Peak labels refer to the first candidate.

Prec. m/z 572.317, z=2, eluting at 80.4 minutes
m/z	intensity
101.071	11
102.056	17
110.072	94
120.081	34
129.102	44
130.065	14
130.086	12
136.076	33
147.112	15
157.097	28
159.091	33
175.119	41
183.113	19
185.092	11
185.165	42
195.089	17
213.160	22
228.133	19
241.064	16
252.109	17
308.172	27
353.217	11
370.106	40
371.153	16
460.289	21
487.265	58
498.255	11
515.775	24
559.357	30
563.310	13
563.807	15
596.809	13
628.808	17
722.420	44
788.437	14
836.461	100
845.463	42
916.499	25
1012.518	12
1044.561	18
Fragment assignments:
y1 +R 175.119
y7 788.437
y8 +G 845.463
y9 +A 916.499
y11 +GA 1044.561
b2 +VG 157.097
b3 +A 228.133
a2 129.102
precursor-H2O++ 563.310
precursor-NH3++ 563.807
W immonium 159.091
Potential peptides:
1. VGAAGGSWVLAR, 0.99
Elemental formula: C51H82N16O14 | Intensity explained: 27% | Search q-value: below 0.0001 | Observed mass: 1142.619 Da

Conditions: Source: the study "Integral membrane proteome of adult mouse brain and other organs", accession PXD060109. The biological source of the sample is Mus musculus. Recorded for this sample: genotype: wild type; material: lung; extract: integral membrane fraction (carbonate-extracted); time: adult. Enzymatic digestion was performed using trypsin.